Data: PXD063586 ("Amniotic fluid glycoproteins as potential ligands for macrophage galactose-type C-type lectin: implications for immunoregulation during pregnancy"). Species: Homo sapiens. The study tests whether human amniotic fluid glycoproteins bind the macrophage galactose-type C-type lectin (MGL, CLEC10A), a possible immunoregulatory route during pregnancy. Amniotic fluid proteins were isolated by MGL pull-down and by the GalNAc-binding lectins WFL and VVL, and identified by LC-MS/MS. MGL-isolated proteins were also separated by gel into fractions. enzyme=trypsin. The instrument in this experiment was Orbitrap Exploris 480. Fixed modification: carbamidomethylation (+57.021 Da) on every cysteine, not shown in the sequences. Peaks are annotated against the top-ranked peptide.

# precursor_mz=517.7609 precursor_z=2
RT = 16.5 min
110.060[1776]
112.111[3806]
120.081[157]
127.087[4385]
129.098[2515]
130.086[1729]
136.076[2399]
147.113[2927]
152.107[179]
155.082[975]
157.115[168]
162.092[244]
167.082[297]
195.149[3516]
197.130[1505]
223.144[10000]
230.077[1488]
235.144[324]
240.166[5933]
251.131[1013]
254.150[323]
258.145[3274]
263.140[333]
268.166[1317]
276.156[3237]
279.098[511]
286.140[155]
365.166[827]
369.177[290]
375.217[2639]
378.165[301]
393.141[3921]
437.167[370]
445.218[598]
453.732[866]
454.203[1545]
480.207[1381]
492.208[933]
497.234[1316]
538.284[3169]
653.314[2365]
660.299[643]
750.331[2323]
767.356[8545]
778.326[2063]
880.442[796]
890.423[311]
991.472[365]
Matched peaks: {"a1+": 127.09, "y1-NH3+": 130.09, "Imm-Y": 136.08, "y1+": 147.11, "b1+": 155.08, "int. ND": 230.08, "int. YV-CO": 235.14, "y2-H2O+": 258.15, "int. YV": 263.14, "b2+": 268.17, "y2+": 276.16, "int. DY": 279.10, "int. DYV": 378.17, "int. NDY": 393.14, "b4-NH3+": 480.21, "int. NDYV": 492.21, "b4+": 497.23, "y4+": 538.28, "y5+": 653.31, "b5+": 660.30, "y6-NH3+": 750.33, "y6+": 767.36, "y7+": 880.44}
Ranking:
#1 [Delta:H(2)C(2)]-QINDYVEK | high, 90%
Calculated mass: 1033.5080 Da | Precursor mass error: -0.8 ppm | Cleavages seen: 7 of 7 | Protein: Alpha-1-antitrypsin (SERPINA1, P01009) | Species: Homo sapiens | Observed mass: 1033.507 Da